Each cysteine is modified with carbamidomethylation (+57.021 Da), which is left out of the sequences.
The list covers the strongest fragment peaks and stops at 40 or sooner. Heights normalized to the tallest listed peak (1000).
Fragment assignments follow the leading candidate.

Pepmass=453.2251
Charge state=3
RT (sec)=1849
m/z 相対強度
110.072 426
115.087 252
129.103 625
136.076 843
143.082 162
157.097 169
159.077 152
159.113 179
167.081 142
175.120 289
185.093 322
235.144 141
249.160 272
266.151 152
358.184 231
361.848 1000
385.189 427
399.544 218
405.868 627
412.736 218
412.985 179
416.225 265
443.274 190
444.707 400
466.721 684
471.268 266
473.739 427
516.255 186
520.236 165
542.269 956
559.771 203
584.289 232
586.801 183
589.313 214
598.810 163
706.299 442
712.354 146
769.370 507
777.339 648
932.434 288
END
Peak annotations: y1 (175.120) | y6 (584.289) | y8 (712.354) | y9 (769.370) | y9++ (385.189) | y10 (932.434) | y10++ (466.721) | y11++ (516.255) | y12++ (559.771) | y13+++ (405.868) | b2 (143.082) | a2 (115.087) | imm(H) (110.072) | imm(Y) (136.076)
Match: AAPSVYGGAGGHGTR
Confidence: 0.99
Competing matches: nothing close
Modified residues: none
Theoretical neutral mass: 1356.6535 Da
Backbone bonds with an ion: 8 of 14
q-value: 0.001
Peptide ends: one end was not made by the enzyme

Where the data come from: The origin of the sample is Mus musculus. Experimental condition: genotype: wild type; health: healthy. Protease used: trypsin. Instrument: Q Exactive HF-X, HCD.